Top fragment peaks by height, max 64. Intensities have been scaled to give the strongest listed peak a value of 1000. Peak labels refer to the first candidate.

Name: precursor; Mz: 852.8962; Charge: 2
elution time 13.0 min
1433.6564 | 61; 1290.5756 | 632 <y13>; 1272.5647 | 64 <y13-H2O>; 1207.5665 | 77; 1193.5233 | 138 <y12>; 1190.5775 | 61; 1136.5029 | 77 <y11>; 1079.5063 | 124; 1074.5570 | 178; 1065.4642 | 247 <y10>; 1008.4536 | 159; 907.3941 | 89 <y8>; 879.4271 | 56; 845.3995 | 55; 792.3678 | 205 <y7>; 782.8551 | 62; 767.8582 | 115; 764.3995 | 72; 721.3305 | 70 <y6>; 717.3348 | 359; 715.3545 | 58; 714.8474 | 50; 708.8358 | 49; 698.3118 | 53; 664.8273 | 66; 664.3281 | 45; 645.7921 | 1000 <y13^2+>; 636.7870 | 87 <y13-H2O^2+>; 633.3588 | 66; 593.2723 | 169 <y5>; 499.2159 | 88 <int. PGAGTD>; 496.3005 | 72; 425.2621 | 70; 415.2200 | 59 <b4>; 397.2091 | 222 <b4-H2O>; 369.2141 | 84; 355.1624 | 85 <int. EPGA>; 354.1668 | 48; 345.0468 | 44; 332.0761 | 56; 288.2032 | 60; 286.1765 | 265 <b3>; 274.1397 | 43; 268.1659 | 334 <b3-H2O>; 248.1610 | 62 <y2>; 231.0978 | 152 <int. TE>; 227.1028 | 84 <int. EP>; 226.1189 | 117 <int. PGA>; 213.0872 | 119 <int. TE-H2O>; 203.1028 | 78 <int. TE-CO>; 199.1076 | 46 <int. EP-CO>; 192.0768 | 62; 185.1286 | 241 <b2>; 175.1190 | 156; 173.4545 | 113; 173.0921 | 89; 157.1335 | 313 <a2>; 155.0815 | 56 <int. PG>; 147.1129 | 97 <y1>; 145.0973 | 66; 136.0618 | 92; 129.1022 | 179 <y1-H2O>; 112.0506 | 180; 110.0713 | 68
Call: ALTEPGAGTDAQGC(cam)QTK
Confidence: near certain
Competing matches: nothing close
Elemental formula: C68H113N21O28S; Calculated monoisotopic mass: 1703.7785 Da; Error: -0.4 ppm; Share of listed intensity explained: 64%; Termini: one end was not made by the enzyme; Residues whose order the peaks leave open: A1-L2, G8-T9, G13-Q15

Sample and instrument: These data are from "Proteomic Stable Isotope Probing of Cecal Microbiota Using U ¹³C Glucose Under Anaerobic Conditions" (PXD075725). Digestion protease: trypsin. Instrument: Orbitrap Fusion Lumos; fragmentation: HCD.